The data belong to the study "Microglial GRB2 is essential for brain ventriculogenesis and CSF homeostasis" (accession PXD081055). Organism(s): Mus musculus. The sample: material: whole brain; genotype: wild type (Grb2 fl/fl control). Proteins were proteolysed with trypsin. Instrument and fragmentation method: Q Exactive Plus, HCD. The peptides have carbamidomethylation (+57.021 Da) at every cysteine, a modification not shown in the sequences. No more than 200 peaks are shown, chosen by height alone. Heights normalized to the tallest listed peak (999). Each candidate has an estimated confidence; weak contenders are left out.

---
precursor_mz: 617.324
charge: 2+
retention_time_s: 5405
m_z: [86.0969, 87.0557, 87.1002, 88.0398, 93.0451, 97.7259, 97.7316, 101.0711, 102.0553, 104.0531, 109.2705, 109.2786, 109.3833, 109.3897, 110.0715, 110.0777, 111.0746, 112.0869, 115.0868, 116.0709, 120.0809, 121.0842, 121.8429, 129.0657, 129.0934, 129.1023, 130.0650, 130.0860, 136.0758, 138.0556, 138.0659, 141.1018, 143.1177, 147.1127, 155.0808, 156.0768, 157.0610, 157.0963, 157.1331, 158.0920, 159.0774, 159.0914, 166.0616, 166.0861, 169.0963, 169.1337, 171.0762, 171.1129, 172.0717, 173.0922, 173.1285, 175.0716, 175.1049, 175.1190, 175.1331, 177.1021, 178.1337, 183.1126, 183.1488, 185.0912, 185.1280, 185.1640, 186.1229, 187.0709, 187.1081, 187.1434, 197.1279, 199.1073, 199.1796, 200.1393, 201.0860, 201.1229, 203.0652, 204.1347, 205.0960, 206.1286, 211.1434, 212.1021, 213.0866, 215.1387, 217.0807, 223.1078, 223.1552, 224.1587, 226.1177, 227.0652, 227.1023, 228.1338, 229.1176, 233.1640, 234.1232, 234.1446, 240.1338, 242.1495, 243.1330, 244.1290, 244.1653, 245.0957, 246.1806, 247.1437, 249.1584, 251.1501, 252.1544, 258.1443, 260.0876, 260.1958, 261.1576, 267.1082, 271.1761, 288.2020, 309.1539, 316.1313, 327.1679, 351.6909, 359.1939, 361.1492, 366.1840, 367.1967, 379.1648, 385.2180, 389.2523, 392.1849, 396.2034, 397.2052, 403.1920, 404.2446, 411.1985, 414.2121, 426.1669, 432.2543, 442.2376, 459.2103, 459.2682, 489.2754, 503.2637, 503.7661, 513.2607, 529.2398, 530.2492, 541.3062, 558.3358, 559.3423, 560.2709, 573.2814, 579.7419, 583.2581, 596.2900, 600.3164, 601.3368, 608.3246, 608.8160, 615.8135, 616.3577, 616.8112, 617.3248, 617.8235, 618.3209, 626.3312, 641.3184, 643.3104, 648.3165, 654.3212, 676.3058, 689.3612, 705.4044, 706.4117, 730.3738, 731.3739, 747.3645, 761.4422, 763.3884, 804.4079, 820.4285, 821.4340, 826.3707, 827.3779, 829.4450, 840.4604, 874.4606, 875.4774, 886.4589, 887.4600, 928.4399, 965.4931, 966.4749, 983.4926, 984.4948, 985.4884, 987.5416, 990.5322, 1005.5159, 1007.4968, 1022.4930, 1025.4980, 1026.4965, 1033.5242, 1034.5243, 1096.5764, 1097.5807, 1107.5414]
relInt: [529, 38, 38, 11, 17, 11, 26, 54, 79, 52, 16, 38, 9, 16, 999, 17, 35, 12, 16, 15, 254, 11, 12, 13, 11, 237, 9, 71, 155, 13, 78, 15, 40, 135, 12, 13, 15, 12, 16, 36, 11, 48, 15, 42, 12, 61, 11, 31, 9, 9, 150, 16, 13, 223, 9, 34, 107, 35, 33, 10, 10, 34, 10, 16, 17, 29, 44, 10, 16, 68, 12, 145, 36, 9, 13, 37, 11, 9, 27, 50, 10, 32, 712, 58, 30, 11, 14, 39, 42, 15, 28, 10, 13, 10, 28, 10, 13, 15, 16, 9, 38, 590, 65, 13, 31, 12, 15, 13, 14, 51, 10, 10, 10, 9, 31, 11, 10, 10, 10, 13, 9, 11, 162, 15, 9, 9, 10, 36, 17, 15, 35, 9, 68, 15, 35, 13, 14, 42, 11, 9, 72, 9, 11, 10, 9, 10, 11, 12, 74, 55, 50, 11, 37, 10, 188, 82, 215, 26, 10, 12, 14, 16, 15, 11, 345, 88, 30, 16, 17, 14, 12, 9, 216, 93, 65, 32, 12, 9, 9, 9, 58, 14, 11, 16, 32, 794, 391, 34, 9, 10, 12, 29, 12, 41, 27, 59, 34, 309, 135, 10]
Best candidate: HLYDFVGNIR (prob. 99%)
Modifications: none
Elemental formula: C57H84N16O15
Calculated monoisotopic mass: 1232.6302 Da
Share of listed intensity explained: 66%
Cleavages seen: 8 of 9
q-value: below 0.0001
Source protein: Phospholipid-transporting ATPase IA (Atp8a1, P70704)
Location: 227-236
Protein's organism: Mus musculus
Neutral mass: 1232.633 Da
Peak labels: 175.1190 is y1 | 288.2020 is y2 | 459.2682 is y4 | 558.3358 is y5 | 705.4044 is y6 | 820.4285 is y7 | 983.4926 is y8 | 1096.5764 is y9 | 251.1501 is b2 | 414.2121 is b3 | 529.2398 is b4 | 676.3058 is b5 | 158.0920 is y1-17 | 271.1761 is y2-17 | 385.2180 is y3-17 | 442.2376 is y4-17 | 541.3062 is y5-17 | 965.4931 is y8-18 | 966.4749 is y8-17 | 396.2034 is b3-18 | 928.4399 is b8-18 | 223.1552 is a2 | 648.3165 is a5 | 617.3248 is parent^2 | 129.1023 is int VG-28 | 157.0963 is int VG | 172.0717 is int GN | 200.1393 is int NI-28 | 228.1338 is int NI | 247.1437 is int FV | 426.1669 is int YDF | 86.0969 is immonium L/I | 87.0557 is immonium N | 88.0398 is immonium D | 110.0715 is immonium H | 112.0869 is immonium R-17 | 120.0809 is immonium F | 136.0758 is immonium Y | 87.1002 is immonium L/I isotope | 111.0746 is immonium H isotope | 121.0842 is immonium F isotope | 224.1587 is a2 isotope | 252.1544 is b2 isotope | 397.2052 is b3-18 isotope | 559.3423 is y5 isotope | 617.8235 is parent^2 isotope | 706.4117 is y6 isotope | 821.4340 is y7 isotope | 984.4948 is y8 isotope | 1097.5807 is y9 isotope